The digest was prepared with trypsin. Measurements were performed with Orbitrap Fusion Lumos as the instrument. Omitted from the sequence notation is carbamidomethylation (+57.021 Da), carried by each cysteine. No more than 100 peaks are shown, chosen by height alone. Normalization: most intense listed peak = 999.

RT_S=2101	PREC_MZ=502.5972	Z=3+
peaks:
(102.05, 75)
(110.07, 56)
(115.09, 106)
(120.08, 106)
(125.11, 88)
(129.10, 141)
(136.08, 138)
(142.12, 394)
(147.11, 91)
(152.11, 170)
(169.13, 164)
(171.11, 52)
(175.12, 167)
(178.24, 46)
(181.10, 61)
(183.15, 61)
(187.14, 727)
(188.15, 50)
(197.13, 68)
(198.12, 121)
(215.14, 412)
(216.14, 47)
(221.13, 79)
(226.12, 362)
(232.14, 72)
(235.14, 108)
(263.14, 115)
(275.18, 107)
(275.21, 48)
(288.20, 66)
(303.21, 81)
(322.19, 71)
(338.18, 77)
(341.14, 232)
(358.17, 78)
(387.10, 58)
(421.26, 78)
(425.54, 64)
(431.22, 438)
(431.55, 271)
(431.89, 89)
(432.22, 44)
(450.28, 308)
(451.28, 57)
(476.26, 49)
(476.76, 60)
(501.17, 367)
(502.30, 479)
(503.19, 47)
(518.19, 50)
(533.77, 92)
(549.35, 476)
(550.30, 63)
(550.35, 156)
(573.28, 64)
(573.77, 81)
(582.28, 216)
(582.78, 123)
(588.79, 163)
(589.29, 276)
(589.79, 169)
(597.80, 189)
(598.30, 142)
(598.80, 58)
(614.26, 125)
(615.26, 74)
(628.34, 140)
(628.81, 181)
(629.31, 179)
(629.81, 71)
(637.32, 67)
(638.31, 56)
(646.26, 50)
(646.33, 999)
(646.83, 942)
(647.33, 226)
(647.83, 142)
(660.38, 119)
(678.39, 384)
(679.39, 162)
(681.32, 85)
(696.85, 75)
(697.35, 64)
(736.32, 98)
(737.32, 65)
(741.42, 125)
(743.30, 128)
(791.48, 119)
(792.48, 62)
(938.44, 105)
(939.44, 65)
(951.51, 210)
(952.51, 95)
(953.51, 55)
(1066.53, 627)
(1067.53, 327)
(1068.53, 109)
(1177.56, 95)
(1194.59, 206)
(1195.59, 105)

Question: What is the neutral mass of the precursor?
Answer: 1504.770 Da, where the mass equals 3 times (m/z − 1.00728).

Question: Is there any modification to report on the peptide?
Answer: Negative.

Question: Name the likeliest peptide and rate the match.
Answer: LTPQDCLEVFRK
Probability correct: 0.99

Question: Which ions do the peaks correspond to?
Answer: y1 (147.11), y2 (303.21), y3 (450.28), y4 (549.35), y4(2+) (275.18), y5 (678.39), y6 (791.48), y7 (951.51), y7(2+) (476.26), y8 (1066.53), y8(2+) (533.77), y9 (1194.59), y9(2+) (597.80), y10(2+) (646.33), y10(3+) (431.22), y11(2+) (696.85), b2 (215.14), y1-18 (129.10), y5-18 (660.38), y9-17 (1177.56), y9-18(2+) (588.79), y9-17(2+) (589.29), y10-18(2+) (637.32), b2-18 (197.13), a2 (187.14), internal-PQ-28 (198.12), internal-PQ (226.12), internal-PQD (341.14), internal-PQDC (501.17), internal-DCLE (518.19), internal-PQDCL (614.26), internal-PQDCLE (743.30), Imm-E (102.05), Imm-F (120.08), a2+i (188.15), b2+i (216.14), y10(3+)+i (431.55), y10(3+)+2i (431.89), y10(3+)+3i (432.22), y3+i (451.28), y4+i (550.35), y9-17(2+)+i (589.79), y9(2+)+i (598.30), y9(2+)+2i (598.80), internal-PQDCL+i (615.26), y10(2+)+i (646.83), y10(2+)+2i (647.33), y10(2+)+3i (647.83), y5+i (679.39), y11(2+)+i (697.35), y6+i (792.48), y7+i (952.51), y7+2i (953.51), y8+i (1067.53), y8+2i (1068.53), y9+i (1195.59)